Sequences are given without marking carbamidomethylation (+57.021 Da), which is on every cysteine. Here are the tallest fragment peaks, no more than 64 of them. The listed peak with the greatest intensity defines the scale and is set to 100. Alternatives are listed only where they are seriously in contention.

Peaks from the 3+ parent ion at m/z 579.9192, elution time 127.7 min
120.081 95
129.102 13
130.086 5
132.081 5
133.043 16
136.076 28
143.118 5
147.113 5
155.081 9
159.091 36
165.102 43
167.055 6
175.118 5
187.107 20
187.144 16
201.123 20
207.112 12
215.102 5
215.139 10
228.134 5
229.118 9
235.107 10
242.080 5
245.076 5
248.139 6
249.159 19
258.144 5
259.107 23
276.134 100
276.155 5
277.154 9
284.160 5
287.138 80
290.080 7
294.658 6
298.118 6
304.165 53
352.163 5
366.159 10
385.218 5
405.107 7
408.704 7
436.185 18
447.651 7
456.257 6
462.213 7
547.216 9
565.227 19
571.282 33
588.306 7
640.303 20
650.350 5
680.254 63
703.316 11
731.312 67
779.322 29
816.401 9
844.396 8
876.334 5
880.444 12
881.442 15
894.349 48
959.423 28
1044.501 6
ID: DLRGECIDVDECEK [secure]
Modified residues: only the fixed ones; Elemental formula: C68H112N20O29S2; Calculated mass: 1736.7346 Da; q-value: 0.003; Protein's organism: Homo sapiens; Neutral mass: 1736.736 Da; Peptide ends: one end was not made by the enzyme; Order not fixed by the main ion series: D1-L2, G4-E5
Marked peaks: b(6) (731.312); y(5) (680.254); y(7) (894.349); b(5) (571.282); y(6) (779.322); b(8) (959.423); a(2) (201.123); y(4) (565.227); y(3) (436.185); imm(C(cam)) (133.043); y(1)-H2O (129.102); a(6) (703.316); b(6)++ (366.159); b(2) (229.118); a(7) (816.401); y(4)-H2O (547.216); b(7) (844.396); internal-DEC (405.107); internal-LRGE (456.257); y(2)-H2O (258.144); y(2) (276.155); b(3) (385.218); y(1)-NH3 (130.086); y(7)-H2O (876.334); y(1) (147.113)

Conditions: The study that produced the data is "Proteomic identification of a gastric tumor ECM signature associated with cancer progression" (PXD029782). The sample was obtained from Homo sapiens. Experimental condition: material: normal distant gastric mucosa ECM (decellularized); clinical group: gastric adenocarcinoma patient. The peptides come from proteins digested with trypsin. The peptide ions were fragmented by HCD; the mass spectrometer was Q Exactive.